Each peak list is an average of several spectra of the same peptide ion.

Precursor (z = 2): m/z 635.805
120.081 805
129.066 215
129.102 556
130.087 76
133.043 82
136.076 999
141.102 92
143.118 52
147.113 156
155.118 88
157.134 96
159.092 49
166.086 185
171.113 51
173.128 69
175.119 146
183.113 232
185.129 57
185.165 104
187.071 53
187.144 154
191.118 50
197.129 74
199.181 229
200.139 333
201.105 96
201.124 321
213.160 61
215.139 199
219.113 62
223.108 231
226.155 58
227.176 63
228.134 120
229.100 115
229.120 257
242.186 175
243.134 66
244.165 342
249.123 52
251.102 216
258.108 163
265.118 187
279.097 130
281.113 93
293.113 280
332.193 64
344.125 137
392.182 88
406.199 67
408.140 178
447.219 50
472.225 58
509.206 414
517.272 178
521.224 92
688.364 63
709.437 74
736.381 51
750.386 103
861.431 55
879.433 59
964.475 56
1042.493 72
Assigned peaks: 166.086 y1 +F; 281.113 y2 +D; 509.206 y4 +PM; 750.386 y6 +LK; 879.433 y7 +E; 1042.493 y8 +Y; 229.120 b2 +LD; 392.182 b3 +Y; 521.224 b4 +E; 201.124 a2; 344.125 int PMD; 406.199 int YEL; 408.140 int DYE; 472.225 int KPMD; 120.081 imm(F); 136.076 imm(Y)
Proposed peptide: LDYELKPMDF
Assignment confidence: 99%
Modifications: none
Elemental formula: C59H87N11O18S
Calculated monoisotopic mass: 1269.5951 Da
Share of listed intensity explained: 39%
From protein: Glutamine-binding periplasmic protein (glnH, P0AEQ3)
Organism: Escherichia coli
Stretches of unproven order: L1-D2, L5-K6, P7-M8

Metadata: Sampled organism(s): Escherichia coli. Fragmentation mode: HCD.